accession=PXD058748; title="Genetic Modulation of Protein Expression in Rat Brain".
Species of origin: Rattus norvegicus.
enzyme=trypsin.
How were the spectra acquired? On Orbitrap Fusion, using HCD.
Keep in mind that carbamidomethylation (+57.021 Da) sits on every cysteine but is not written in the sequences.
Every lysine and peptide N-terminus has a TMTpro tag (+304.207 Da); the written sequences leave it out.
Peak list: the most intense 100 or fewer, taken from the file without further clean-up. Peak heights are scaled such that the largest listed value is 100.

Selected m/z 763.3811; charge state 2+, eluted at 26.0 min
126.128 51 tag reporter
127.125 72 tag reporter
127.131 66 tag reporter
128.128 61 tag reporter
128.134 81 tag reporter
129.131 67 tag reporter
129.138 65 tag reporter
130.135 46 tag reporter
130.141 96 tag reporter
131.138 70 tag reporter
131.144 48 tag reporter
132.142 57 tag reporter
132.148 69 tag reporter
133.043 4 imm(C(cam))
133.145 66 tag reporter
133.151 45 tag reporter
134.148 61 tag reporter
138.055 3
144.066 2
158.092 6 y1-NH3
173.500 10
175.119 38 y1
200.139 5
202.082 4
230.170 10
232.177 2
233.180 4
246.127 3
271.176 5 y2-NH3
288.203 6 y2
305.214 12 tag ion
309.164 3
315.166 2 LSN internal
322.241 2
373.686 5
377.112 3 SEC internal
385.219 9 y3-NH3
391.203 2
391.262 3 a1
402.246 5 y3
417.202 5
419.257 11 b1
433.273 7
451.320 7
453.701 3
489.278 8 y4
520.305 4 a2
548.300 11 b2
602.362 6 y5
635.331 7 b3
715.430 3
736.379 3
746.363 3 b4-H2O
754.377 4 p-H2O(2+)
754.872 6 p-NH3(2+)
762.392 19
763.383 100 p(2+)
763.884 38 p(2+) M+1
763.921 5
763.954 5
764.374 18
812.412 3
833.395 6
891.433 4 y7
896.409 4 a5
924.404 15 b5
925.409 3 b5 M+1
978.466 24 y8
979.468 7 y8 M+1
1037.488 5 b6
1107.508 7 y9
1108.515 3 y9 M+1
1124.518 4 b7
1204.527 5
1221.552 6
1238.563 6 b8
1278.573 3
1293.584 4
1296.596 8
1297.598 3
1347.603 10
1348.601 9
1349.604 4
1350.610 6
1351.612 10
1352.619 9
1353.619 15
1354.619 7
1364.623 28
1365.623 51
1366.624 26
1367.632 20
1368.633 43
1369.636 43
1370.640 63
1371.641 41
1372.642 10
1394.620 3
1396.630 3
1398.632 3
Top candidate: NESECLSNIR, confident, 99%
Elemental formula: C55[13C]7H105N17[15N]2O23S
Theoretical neutral mass: 1524.7527 Da
Error: -3.3 ppm
Intensity explained: 71%
Taxon: Rattus norvegicus
Order not fixed by the main ion series: E4-C5